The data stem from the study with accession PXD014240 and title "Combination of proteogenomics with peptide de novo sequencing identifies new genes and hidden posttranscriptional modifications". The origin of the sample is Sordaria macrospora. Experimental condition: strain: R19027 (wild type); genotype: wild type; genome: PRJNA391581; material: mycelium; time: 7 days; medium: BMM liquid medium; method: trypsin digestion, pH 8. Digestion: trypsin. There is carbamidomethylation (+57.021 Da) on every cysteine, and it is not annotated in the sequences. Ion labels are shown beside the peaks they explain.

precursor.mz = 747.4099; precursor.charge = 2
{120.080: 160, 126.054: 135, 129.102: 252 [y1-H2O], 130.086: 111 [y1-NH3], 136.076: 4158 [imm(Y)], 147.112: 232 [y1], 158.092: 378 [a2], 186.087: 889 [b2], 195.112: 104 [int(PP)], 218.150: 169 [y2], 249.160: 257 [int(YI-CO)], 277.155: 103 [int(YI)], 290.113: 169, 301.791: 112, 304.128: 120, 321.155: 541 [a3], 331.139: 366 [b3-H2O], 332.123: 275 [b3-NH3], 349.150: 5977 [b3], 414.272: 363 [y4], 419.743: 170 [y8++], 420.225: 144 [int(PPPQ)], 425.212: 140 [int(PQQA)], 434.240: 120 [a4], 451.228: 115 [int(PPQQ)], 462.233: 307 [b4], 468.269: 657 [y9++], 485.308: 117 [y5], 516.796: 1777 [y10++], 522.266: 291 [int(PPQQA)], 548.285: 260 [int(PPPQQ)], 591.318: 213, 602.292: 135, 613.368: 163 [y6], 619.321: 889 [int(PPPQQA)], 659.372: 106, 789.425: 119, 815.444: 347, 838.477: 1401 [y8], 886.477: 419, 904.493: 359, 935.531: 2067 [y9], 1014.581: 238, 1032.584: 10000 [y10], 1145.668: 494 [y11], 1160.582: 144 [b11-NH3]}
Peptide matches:
1. NAYIPPPQQAPVAK [99%]
Modifications: none
Elemental formula: C69H108N18O19
Theoretical neutral mass: 1492.8038 Da
Mass error: +1.0 ppm
Bond coverage: 10 of 13
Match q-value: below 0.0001
Species: Sordaria macrospora
Precursor neutral mass: 1492.805 Da
Order not fixed by the main ion series: N1-A2, P7-Q8, P11-V12